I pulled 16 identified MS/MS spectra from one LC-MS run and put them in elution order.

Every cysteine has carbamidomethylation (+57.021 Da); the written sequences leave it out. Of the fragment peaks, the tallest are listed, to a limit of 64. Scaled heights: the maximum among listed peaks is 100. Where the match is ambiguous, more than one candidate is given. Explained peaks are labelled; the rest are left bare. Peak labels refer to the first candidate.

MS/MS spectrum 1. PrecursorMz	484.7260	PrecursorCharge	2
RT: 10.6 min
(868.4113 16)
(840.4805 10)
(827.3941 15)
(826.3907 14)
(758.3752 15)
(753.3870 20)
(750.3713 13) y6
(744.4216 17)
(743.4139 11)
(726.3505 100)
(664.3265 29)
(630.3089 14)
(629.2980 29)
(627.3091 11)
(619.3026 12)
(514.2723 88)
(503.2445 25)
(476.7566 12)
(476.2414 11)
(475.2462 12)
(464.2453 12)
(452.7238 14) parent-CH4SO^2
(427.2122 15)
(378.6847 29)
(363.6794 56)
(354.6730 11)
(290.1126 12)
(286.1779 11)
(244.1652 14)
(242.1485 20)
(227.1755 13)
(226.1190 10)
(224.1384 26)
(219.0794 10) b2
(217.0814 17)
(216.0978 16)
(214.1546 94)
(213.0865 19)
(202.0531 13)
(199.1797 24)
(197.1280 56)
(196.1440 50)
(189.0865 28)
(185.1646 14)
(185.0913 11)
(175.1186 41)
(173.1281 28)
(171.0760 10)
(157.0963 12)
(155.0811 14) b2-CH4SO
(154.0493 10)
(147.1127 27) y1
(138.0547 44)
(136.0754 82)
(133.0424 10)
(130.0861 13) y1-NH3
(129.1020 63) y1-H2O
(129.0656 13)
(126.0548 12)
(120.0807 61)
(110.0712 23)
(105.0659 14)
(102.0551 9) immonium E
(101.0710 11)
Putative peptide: AM[Oxidation]EDIM[Oxidation]VK (0.90)

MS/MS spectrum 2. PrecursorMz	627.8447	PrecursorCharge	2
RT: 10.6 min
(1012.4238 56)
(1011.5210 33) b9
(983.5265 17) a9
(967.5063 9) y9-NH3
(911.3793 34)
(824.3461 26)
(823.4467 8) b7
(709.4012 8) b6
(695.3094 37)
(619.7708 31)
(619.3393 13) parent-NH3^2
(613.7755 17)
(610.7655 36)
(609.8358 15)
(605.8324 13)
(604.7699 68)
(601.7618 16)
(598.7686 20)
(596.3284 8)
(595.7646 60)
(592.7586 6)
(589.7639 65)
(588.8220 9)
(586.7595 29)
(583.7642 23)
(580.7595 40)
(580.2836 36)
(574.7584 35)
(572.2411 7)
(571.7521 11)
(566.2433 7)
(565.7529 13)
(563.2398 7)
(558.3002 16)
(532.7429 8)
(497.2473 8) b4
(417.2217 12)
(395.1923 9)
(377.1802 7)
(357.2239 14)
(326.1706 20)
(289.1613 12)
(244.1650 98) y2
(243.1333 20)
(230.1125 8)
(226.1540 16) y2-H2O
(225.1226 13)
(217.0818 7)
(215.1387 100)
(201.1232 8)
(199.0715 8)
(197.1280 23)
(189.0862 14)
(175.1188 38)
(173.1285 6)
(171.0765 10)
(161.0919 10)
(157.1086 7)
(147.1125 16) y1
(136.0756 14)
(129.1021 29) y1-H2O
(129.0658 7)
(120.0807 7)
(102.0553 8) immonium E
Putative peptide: RNPEVLNSTPK (0.90)

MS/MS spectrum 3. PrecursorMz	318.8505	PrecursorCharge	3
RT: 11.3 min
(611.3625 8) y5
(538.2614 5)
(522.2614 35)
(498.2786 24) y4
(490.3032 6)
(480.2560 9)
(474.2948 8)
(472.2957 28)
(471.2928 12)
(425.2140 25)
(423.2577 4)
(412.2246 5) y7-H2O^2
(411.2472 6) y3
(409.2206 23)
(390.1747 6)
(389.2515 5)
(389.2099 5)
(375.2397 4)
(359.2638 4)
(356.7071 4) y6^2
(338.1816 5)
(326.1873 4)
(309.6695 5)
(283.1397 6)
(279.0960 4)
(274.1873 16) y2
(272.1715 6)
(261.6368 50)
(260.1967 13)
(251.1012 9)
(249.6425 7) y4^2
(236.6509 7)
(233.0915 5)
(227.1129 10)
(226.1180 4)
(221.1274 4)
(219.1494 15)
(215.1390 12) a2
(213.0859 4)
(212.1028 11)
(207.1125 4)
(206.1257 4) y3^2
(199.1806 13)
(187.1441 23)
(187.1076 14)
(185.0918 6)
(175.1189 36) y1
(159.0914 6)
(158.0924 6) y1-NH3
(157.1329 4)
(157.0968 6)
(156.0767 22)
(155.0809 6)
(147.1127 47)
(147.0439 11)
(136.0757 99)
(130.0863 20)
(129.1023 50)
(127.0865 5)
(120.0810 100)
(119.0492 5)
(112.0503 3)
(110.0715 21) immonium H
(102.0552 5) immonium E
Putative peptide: LETLSHVR (0.99)

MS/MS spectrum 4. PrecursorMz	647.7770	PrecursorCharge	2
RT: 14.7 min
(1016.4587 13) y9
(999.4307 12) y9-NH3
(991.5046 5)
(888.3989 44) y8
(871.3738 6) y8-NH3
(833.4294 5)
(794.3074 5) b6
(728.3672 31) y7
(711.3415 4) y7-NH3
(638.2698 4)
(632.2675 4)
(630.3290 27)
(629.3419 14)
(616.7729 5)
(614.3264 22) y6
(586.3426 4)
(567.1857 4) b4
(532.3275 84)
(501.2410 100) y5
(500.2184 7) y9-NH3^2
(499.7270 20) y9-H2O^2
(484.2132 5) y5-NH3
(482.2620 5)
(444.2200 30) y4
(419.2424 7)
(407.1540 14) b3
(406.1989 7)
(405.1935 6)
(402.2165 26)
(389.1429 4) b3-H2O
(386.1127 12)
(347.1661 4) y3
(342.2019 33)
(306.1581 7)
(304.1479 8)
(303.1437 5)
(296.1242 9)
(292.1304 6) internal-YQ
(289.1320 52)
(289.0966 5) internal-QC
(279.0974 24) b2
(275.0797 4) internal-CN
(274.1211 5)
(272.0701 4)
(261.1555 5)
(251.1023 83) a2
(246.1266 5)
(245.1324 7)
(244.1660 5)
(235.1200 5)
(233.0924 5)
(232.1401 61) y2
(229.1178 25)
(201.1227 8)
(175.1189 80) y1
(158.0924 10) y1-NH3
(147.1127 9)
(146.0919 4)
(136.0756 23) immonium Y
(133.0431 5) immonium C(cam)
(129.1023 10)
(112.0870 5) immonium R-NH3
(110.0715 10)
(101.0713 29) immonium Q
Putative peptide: DYQCNLGPDGR (0.99)

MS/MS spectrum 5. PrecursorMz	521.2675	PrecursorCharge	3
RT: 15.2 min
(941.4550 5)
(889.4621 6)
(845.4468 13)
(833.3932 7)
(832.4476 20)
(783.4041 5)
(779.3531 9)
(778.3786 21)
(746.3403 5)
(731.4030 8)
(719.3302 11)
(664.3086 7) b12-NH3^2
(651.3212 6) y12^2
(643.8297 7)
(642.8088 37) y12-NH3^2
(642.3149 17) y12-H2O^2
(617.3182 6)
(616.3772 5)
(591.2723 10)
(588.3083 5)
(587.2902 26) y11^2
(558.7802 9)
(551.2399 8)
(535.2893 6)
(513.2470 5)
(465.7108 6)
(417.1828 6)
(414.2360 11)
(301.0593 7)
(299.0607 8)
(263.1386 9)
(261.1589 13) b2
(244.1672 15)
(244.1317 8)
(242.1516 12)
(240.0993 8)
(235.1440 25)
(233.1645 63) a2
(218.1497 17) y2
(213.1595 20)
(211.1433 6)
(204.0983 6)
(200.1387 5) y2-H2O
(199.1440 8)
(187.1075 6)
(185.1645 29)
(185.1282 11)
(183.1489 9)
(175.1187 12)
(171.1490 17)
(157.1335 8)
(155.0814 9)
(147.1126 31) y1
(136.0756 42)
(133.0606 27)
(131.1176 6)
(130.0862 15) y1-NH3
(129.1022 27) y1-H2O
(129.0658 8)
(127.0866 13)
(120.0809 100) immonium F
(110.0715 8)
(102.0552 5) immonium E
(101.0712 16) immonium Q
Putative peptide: FLQGPDTDKNEVAK (0.90)

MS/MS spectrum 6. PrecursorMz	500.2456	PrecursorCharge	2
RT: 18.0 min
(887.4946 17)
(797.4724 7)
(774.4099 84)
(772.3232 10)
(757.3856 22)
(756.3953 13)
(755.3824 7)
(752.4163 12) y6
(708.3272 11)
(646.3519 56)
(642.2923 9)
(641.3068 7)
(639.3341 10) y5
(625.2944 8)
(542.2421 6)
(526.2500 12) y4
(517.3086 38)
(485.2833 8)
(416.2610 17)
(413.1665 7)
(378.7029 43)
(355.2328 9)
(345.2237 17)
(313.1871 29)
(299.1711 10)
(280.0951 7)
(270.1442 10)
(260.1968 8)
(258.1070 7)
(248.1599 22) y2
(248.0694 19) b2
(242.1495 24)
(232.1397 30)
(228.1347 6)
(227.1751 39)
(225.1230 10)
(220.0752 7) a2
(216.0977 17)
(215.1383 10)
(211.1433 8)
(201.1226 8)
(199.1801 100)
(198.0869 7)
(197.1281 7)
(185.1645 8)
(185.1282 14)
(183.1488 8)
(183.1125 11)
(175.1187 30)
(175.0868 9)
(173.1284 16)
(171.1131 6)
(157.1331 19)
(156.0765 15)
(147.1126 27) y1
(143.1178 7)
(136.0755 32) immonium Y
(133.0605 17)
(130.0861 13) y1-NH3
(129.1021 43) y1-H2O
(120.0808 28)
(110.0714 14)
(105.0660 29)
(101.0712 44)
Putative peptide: SCLIYDTK (0.90)

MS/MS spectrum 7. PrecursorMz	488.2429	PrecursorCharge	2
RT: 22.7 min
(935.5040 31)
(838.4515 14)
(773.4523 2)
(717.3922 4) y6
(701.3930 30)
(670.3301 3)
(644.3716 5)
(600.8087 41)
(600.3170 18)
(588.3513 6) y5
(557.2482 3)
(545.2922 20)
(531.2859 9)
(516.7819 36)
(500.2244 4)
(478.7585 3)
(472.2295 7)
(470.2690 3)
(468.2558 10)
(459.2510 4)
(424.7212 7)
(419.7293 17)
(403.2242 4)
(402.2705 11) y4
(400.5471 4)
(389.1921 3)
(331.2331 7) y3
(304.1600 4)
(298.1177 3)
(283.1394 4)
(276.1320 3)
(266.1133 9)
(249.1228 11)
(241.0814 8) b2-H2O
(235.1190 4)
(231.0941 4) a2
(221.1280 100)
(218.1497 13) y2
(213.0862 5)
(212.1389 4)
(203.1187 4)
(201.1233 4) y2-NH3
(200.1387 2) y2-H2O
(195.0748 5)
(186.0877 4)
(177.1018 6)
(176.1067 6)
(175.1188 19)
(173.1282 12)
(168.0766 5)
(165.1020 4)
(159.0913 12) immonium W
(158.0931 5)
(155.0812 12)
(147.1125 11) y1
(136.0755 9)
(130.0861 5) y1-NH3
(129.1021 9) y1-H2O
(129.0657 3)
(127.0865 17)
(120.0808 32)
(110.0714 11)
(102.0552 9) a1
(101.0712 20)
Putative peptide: EEEWALAK (0.90)

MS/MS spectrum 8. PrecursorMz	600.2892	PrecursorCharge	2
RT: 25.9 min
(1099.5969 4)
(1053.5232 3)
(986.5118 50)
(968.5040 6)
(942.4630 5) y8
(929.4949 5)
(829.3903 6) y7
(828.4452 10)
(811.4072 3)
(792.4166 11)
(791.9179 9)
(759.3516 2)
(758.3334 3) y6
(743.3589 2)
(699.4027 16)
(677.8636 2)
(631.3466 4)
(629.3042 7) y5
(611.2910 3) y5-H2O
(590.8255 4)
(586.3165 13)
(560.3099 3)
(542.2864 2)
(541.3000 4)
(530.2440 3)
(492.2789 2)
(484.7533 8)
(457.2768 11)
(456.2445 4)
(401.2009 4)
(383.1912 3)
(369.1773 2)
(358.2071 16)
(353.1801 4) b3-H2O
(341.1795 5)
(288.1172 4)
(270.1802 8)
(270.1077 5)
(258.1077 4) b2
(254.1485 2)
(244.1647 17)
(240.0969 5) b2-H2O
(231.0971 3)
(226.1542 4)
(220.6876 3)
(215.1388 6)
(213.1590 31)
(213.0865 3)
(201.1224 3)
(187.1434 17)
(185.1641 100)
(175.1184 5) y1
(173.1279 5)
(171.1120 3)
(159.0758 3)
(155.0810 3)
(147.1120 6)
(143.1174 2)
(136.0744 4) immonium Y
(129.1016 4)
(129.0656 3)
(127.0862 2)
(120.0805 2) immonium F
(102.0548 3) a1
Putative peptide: EQLAESYGFR (0.90)
Apparently also in the isolation window: VLGTEIEVNPK, 2+, precursor 599.84. Ions: 147.1120 y1, 213.1590 b2, 244.1647 y2, 270.1802 b3, 358.2071 y3, 457.2768 y4, 586.3165 y5, 699.4027 y6, 828.4452 y7, 929.4949 y8, 986.5118 y9, 1099.5969 y10

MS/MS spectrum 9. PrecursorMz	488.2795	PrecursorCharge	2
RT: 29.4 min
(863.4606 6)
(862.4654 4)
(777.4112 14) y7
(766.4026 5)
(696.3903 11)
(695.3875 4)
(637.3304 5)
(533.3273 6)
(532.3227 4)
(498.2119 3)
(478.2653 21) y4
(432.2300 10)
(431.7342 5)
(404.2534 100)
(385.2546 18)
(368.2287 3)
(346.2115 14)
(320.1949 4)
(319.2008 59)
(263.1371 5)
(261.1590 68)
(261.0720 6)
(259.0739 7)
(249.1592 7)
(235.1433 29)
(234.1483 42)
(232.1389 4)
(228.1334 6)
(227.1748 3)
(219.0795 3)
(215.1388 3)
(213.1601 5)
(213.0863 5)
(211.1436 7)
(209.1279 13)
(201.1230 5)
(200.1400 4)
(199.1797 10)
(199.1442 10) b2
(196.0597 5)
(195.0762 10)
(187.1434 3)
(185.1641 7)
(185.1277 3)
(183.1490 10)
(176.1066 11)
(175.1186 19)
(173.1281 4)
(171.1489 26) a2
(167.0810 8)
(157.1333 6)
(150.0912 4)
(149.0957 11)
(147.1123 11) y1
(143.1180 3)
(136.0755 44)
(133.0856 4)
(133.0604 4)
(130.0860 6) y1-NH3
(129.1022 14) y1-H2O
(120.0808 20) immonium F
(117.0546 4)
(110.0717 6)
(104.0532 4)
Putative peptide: VVALDPSFK (0.90)

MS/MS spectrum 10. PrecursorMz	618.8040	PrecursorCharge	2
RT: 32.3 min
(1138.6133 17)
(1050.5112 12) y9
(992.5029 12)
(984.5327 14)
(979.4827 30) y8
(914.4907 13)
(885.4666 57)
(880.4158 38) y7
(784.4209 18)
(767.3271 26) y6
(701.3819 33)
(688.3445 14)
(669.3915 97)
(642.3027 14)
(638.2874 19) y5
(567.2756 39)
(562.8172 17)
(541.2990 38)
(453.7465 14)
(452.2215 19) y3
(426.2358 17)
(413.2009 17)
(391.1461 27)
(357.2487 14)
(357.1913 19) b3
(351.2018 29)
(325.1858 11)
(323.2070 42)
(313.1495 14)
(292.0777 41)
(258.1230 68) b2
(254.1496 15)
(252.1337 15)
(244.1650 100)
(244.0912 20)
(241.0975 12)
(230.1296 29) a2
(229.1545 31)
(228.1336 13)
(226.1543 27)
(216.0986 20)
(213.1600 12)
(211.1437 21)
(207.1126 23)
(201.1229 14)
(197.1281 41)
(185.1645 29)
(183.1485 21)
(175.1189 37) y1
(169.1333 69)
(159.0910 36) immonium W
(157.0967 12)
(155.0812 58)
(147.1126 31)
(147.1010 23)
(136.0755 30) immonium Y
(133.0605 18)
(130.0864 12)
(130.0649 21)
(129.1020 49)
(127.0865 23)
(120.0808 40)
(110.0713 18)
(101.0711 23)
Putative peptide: WAVIEADYNR (0.99)

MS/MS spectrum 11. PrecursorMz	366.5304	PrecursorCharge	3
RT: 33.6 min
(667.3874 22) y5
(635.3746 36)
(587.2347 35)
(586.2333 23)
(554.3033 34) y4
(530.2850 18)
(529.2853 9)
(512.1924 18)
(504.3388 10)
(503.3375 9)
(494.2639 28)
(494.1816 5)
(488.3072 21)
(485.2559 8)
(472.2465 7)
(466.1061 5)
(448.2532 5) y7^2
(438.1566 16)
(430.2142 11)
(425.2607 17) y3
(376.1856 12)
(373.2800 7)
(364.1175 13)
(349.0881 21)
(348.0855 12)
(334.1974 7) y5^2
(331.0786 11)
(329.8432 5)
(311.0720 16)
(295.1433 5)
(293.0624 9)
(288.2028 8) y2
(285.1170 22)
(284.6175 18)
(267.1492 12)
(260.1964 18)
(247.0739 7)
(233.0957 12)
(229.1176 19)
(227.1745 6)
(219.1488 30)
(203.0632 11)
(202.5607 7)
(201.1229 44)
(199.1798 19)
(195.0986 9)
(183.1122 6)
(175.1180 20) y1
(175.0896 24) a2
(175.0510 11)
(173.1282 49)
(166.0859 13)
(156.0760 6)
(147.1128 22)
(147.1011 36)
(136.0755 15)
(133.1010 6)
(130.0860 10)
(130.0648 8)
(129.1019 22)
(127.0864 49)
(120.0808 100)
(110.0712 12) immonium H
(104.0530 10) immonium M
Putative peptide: AMDLIEHLR (0.90)

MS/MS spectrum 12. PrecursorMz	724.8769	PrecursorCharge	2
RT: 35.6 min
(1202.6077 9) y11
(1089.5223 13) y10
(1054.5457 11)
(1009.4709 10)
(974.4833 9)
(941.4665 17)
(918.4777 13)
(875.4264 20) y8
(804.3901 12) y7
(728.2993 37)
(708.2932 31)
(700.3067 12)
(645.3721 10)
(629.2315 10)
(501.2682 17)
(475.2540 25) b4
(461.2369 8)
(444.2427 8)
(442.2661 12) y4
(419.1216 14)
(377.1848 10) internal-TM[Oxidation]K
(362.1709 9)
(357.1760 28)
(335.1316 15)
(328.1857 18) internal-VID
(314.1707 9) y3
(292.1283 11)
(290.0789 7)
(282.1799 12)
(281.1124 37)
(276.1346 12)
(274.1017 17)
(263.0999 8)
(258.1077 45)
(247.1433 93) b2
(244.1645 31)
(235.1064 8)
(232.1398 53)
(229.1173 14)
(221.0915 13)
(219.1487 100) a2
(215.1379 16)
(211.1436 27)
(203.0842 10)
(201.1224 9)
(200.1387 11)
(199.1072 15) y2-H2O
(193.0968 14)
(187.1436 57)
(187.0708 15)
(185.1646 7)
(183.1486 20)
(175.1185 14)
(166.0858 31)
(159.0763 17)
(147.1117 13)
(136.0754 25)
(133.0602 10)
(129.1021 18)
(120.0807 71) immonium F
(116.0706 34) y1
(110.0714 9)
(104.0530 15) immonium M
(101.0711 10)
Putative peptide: FVIDVANTM[Oxidation]KPTP (0.99)

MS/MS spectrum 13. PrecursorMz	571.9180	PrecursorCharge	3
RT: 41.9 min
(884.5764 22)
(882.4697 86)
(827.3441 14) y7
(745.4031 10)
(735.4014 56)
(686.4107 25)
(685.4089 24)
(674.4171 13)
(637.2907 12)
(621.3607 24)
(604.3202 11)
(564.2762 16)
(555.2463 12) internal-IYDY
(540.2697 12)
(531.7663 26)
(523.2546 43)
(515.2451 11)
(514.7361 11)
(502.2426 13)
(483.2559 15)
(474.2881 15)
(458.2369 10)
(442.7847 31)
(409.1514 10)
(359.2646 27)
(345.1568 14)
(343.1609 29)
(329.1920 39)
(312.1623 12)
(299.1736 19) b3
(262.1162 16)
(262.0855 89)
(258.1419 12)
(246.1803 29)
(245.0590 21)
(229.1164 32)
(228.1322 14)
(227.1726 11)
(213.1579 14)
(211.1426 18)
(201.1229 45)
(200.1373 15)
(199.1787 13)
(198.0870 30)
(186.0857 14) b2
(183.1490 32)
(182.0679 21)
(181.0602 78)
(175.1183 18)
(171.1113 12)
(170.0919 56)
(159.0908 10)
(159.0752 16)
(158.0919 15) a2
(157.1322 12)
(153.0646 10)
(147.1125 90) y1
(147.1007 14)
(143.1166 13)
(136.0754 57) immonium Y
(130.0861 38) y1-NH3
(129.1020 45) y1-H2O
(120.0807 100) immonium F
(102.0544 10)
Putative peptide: NAIYDYFDSNYSNK (0.90)

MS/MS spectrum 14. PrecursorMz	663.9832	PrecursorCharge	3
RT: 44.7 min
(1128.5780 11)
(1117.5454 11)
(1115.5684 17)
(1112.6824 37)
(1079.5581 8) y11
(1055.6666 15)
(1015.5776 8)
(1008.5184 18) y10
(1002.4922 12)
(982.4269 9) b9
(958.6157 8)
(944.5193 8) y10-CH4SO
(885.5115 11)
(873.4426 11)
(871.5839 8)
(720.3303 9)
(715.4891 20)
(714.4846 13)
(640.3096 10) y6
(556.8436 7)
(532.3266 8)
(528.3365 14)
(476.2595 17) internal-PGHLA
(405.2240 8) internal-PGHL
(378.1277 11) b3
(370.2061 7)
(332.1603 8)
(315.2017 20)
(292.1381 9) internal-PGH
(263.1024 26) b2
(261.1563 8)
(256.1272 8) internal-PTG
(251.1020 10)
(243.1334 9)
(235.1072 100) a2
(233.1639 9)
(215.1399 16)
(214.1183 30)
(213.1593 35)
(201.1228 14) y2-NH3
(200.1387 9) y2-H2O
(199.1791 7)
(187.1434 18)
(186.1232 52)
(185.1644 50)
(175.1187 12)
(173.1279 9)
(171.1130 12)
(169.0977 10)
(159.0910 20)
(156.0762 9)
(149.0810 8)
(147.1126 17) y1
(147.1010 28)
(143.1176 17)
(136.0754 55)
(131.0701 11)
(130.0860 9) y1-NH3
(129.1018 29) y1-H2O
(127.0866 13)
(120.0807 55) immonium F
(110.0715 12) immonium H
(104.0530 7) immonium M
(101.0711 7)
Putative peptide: DFDEPGHLAPTGLFM[Oxidation]AGAK (0.90)

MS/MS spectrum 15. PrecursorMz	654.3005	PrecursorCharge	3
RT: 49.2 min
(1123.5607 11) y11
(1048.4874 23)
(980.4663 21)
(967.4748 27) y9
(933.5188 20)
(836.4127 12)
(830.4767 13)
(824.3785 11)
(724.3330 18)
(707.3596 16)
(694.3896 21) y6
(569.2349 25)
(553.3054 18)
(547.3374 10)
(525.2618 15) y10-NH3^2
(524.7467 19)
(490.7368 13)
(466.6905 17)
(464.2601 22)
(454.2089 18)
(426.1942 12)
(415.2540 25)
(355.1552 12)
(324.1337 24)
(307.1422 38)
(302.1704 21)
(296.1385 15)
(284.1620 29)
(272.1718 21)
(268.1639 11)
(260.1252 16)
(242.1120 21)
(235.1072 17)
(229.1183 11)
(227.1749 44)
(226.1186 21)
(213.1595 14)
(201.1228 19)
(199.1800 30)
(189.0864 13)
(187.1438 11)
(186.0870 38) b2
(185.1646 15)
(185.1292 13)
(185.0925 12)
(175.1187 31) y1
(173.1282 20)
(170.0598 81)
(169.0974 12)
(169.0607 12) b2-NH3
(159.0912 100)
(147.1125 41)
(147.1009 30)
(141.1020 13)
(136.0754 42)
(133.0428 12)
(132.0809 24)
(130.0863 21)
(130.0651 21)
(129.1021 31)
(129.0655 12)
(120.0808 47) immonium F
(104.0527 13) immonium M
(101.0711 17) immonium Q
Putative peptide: GQMFDMQGVGSEGTTFLR (0.90)

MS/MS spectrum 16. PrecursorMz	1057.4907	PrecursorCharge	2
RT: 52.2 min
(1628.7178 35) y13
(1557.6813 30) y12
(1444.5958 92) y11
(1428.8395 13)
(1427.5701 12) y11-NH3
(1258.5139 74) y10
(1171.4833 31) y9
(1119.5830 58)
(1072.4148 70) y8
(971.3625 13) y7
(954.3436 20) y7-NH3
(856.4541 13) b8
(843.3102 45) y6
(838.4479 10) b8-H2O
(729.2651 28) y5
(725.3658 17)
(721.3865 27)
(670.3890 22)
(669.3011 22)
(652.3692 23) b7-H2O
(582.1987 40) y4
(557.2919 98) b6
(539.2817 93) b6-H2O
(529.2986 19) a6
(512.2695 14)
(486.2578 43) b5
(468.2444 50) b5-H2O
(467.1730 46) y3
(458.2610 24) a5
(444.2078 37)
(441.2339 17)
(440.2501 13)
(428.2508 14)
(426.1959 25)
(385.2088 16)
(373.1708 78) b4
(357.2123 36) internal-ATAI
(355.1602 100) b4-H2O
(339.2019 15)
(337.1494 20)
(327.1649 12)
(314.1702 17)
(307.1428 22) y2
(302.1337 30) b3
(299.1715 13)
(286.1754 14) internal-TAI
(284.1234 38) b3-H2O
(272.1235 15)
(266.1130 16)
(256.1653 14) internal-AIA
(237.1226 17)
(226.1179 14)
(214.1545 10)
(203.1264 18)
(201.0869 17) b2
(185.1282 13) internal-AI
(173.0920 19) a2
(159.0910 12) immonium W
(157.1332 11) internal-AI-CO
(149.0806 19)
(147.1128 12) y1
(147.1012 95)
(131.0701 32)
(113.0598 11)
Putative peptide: EATAIAIWSVTQNFDCCK (0.99)

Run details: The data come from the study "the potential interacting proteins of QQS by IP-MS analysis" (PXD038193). Origin (species): Arabidopsis thaliana. Conditions of this sample: material: anthers; time: flower stage 12-15; genotype: QQS overexpression (35S:QQS-GFP); extract: anti-GFP immunoprecipitation. Proteins were digested with trypsin. The instrument in this experiment was LTQ; ions were fragmented by HCD.